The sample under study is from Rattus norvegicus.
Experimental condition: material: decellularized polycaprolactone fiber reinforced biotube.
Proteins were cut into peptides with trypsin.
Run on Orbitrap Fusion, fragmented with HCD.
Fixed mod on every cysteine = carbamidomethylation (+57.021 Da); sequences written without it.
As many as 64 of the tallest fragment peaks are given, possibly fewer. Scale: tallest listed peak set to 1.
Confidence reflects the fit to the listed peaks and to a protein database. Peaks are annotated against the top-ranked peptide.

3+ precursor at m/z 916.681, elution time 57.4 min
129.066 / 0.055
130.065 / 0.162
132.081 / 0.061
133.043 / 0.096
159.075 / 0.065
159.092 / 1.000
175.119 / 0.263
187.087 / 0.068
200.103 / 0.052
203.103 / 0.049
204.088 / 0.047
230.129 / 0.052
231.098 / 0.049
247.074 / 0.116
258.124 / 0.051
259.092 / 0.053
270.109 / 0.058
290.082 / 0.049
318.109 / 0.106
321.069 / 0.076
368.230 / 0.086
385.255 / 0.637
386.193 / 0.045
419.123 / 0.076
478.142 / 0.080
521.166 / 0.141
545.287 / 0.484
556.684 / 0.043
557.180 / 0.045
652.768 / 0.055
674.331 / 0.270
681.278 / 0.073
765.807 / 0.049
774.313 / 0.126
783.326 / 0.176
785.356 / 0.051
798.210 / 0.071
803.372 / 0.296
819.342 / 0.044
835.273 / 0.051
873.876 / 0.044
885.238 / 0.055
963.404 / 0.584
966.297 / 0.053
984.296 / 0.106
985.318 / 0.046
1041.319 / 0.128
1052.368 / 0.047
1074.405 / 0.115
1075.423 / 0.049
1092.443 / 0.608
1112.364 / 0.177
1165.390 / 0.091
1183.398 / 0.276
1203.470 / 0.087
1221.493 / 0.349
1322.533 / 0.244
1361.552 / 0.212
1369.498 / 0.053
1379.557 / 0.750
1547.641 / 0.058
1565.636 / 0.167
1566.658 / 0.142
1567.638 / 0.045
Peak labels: 129.07 is int(GA) | 133.04 is immonium C(cam) | 159.08 is int(GT) | 159.09 is immonium W | 175.12 is y1 | 200.10 is int(GAA) | 203.10 is int(TE-28) | 230.13 is int(AW-28) | 231.10 is int(TE) | 247.07 is b2 | 258.12 is int(AW) | 259.09 is int(EE) | 290.08 is int(EC) | 318.11 is b3 | 321.07 is int(CC) | 368.23 is y3-17 | 385.26 is y3 | 419.12 is int(EEC) | 478.14 is b4 | 545.29 is y4 | 652.77 is y10-18^2 | 674.33 is y5 | 681.28 is y11-18^2 | 774.31 is y12-18^2 | 783.33 is y12^2 | 785.36 is y6-18 | 798.21 is b6 | 803.37 is y6 | 873.88 is y15-18^2 | 885.24 is b7 | 963.40 is y7 | 966.30 is b8-18 | 984.30 is b8 | 1041.32 is b9 | 1075.42 is y8-17 | 1092.44 is y8 | 1112.36 is b10 | 1165.39 is b11-18 | 1183.40 is b11 | 1203.47 is y9-18 | 1221.49 is y9 | 1322.53 is y10 | 1361.55 is y11-18 | 1369.50 is b12 | 1379.56 is y11 | 1547.64 is y12-18 | 1565.64 is y12
Interpretation: MDACCCSVGAAWGTEECEECPLR
Reliability: secure, 99%
Also possible: none close
Matched intensity: 88%; Bond coverage: 19 of 22; Protein match: Fibrillin-1 (Fbn1, A6HPX0); Residues: 978-1000; Protein's organism: Rattus norvegicus